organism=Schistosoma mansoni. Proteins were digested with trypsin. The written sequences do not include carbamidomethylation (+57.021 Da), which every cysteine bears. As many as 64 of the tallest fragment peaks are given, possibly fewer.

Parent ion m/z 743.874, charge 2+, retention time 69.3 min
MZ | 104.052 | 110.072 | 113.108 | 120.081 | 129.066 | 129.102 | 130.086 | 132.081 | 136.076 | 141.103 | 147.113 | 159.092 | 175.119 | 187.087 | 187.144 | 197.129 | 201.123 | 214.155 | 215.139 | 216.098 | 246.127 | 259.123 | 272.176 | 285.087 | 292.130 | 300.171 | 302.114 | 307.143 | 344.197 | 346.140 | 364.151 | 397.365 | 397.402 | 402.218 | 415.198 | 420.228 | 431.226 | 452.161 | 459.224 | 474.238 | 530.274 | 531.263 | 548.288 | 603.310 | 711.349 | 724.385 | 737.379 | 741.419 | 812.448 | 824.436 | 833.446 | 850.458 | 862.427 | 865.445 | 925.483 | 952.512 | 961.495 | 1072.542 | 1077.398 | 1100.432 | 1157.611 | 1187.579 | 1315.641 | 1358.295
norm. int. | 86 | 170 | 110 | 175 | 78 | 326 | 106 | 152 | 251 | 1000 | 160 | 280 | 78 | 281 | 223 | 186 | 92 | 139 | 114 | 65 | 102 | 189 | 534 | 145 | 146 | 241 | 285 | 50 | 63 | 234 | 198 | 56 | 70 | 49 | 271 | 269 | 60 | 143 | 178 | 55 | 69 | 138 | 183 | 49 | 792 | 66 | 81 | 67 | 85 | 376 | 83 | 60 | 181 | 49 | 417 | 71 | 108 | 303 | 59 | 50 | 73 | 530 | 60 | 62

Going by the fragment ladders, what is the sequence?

At charge 2+, a precursor m/z of 743.874 gives a neutral mass of 1485.733 Da.

y series | from C-terminus | start H2O + H+ (19.018):
y1 147.113: +128.095 = K
y3 420.228: +273.115 = a gap that fits C(+57.02) + L/I, or S + W (order open)
y4 548.288: +128.060 = Q
y5 711.349: +163.061 = Y
y6 824.436: +113.087 = L/I
y7 925.483: +101.047 = T
y8 1072.542: +147.059 = F
y9 1187.579: +115.037 = D
From the final y ion to the whole peptide (MH+): 299.16 = a gap that fits L/I + W (order open)

The b ladder begins at 1.007 (a proton) and is read from the N-terminus:
b2 300.171: +299.164 = a gap that fits L/I + W (order open)
b3 415.198: +115.027 = D

Combined: [299.164 Da]DFTLYQ[273.115 Da]K. These steps give only the mass of each gap. Read L as L or I.

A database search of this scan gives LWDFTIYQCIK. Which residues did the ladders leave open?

Gap 299.164 -> LW (299.163)
Gap 273.115 -> C[Carbamidomethyl]I (273.115)
The whole peptide comes to 1485.733 Da, against 1485.733 measured.

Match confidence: very high, 99%
Marked peaks: 120.081 imm F, 129.102 y1-H2O, 130.086 y1-NH3, 136.076 imm Y, 147.113 y1, 159.092 imm W, 187.144 int. TI-CO, 197.129 int. TI-H2O, 215.139 int. TI, 272.176 a2, 292.130 int. YQ, 300.171 b2, 302.114 int. WD, 346.140 int. DFT-H2O, 364.151 int. DFT, 402.218 y3-H2O, 415.198 b3, 420.228 y3, 452.161 int. YQC, 530.274 y4-H2O, 531.263 y4-NH3, 548.288 y4, 711.349 y5, 824.436 y6, 925.483 y7, 1072.542 y8, 1187.579 y9